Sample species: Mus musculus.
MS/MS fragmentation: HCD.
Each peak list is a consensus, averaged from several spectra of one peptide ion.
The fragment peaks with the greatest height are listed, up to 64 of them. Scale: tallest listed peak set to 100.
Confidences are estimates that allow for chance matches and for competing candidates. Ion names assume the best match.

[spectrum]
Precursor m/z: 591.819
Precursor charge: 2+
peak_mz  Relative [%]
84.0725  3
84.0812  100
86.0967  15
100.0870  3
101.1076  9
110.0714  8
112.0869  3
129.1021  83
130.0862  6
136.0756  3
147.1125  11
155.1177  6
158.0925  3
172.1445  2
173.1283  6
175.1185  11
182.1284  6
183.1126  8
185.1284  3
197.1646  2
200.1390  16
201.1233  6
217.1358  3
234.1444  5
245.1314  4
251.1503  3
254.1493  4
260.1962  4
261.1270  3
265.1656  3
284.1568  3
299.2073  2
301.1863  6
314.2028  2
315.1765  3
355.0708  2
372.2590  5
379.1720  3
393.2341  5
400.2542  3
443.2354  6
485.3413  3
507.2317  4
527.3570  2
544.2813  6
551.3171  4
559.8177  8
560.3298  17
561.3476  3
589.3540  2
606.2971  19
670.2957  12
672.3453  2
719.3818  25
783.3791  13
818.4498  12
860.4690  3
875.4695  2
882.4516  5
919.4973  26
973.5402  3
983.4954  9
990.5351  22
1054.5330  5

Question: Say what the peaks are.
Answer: 175.1185 = y1 +R; 379.1720 = y3 +GM[+15.9949]; 507.2317 = y4 +Q; 670.2957 = y5 +Y; 783.3791 = y6 +L; 882.4516 = y7 +V; 983.4954 = y8 +T; 1054.5330 = y9 +A; 200.1390 = b2 +KA; 301.1863 = b3 +T; 400.2542 = b4 +V; 158.0925 = y1-NH3; 315.1765 = y3-CH4SO; 443.2354 = y4-CH4SO; 606.2971 = y5-CH4SO; 719.3818 = y6-CH4SO; 818.4498 = y7-CH4SO; 919.4973 = y8-CH4SO; 990.5351 = y9-CH4SO; 182.1284 = b2-H2O; 183.1126 = b2-NH3; 284.1568 = b3-NH3; 101.1076 = a1; 172.1445 = a2; 372.2590 = a4; 559.8177 = precursor-CH4SO(2+); 314.2028 = int TVL; 84.0812 = imm K-NH3; 86.0967 = imm L/I; 112.0869 = imm R-NH3; 136.0756 = imm Y

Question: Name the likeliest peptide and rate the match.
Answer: KATVLYQGM[+15.9949]R
Reliability: 99%

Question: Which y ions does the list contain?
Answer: y1, y3, y4, y5, y6, y7, y8 and y9.

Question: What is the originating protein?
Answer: Beta-2-glycoprotein 1 (Apoh, Q01339), residues 270 to 279.

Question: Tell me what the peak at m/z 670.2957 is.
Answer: mz=670.2957; ion=y5; description=the last 5 residues (YQGMR), charge 1+

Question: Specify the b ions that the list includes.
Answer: b2, b3 and b4.